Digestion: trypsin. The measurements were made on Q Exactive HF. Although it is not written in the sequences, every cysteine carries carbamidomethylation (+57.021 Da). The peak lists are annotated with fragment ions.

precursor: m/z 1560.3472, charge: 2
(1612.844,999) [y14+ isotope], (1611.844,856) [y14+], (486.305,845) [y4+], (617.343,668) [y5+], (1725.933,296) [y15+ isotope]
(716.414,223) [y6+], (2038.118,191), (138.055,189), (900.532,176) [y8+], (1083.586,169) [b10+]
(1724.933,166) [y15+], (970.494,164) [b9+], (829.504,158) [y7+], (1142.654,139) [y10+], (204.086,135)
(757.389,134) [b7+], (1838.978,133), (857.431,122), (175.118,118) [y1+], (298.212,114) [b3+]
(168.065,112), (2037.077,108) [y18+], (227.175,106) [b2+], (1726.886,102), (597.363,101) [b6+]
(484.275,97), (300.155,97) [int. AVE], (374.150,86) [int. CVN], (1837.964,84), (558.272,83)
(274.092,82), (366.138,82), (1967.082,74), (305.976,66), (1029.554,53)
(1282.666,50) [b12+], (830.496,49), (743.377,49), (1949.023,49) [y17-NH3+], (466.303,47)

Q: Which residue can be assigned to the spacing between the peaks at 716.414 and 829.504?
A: Spacing 113.090 -> leucine or isoleucine (L/I), residue mass 113.084.

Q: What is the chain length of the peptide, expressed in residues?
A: 28 residues long.

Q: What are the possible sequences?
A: LLAVEACVNIAQLLPQEDLEALVMPTLR
Assignment confidence: very strong, 99%

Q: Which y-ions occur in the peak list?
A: y1, y4, y5, y6, y7, y8, y10, y14, y15 and y18.

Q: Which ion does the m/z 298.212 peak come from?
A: At m/z 298.212 the ion is b3+, which denotes the first 3 residues (LLA), charge 1+.

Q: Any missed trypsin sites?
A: There are none.